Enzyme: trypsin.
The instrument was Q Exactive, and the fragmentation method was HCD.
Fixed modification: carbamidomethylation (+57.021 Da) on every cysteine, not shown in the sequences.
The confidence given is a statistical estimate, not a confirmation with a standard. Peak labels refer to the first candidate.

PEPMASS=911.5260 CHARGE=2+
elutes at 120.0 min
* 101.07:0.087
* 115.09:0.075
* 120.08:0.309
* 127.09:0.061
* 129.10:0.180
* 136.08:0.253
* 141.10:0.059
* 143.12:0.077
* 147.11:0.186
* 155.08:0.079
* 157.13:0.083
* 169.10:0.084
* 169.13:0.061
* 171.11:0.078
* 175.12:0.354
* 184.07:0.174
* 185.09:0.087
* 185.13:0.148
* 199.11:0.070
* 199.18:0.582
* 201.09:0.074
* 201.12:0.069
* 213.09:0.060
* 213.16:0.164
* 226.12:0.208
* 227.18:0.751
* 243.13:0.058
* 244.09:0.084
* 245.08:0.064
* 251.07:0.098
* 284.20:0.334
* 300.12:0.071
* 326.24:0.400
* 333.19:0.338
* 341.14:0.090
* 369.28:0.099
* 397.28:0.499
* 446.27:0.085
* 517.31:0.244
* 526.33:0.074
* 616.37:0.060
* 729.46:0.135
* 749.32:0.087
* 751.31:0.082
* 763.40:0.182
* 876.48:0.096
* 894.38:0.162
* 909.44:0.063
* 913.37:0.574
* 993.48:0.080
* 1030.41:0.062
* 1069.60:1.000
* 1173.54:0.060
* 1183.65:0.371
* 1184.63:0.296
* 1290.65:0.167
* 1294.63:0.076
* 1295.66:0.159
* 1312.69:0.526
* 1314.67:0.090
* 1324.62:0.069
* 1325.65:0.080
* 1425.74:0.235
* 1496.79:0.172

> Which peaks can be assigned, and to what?
  175.12 y1 +R
  333.19 y3 +SA
  446.27 y4 +I
  517.31 y5 +A
  616.37 y6 +V
  729.46 y7 +I
  1069.60 y10 +PQD
  1183.65 y11 +N
  1312.69 y12 +E
  1496.79 y14 +AI
  227.18 b2 +II
  326.24 b3 +V
  397.28 b4 +A
  1295.66 y12-NH3
  199.18 a2
  369.28 a4
  143.12 int VA-CO
  157.13 int AI-CO
  171.11 int VA
  185.13 int AI
  201.12 int IS
  213.16 int IV
  226.12 int PQ
  243.13 int IE
  244.09 int EN
  284.20 int IVA
  341.14 int ENP
  101.07 Q immonium

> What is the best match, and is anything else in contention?
IIVAIENPQDIVAISAR, 0.99

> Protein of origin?
Small ribosomal subunit protein uS2 (D9Q98_007946, A0A9D4THW4), residues 59 to 75.

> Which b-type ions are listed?
b2, b3 and b4.

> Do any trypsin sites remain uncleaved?
No missed sites.